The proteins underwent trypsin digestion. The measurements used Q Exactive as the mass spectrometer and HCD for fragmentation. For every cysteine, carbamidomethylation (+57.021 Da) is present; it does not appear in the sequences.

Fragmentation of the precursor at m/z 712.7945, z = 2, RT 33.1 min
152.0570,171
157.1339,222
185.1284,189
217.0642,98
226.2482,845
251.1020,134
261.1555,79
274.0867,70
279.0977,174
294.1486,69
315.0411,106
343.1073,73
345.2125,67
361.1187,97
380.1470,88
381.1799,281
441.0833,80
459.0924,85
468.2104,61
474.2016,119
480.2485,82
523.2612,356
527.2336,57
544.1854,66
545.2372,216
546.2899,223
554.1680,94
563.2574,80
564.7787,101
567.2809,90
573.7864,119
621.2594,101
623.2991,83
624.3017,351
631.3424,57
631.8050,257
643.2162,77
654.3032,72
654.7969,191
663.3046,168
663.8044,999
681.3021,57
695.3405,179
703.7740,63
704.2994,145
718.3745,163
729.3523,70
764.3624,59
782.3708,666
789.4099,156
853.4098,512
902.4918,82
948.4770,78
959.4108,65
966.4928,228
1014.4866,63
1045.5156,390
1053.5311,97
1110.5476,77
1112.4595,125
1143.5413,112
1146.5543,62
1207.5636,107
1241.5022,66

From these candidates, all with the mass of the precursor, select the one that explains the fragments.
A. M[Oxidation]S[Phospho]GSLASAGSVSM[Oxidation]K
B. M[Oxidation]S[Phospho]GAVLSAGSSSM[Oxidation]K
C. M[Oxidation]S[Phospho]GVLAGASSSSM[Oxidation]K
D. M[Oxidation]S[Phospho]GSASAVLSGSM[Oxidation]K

Option A: M[Oxidation]S[Phospho]GSLASAGSVSM[Oxidation]K. How many b and y ions does each candidate match? 14 for A, 6 for B, 6 for C and 7 for D.

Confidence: confident, 99%
Peak labels: p-H3PO4(2+) at 663.8044, y8 at 782.3708, y9 at 853.4098, y6 at 624.3017, y3 at 381.1799, y10 at 966.4928, int. LA-CO at 157.1339, b6-H3PO4 at 545.2372, int. LA at 185.1284, y7 at 695.3405, y8-CH4SO at 718.3745, y9-CH4SO at 789.4099, b5-H3PO4 at 474.2016, b2 at 315.0411, b2-H3PO4 at 217.0642, b4-H3PO4 at 361.1187, y11 at 1053.5311, b5-H2O at 554.1680, y5 at 567.2809, b4 at 459.0924, y10-CH4SO at 902.4918, y4 at 480.2485, b4-H2O at 441.0833, y10-H2O at 948.4770, b6 at 643.2162, y12 at 1110.5476, b3-H3PO4 at 274.0867, y2 at 294.1486, y8-H2O at 764.3624, y7-CH4SO at 631.3424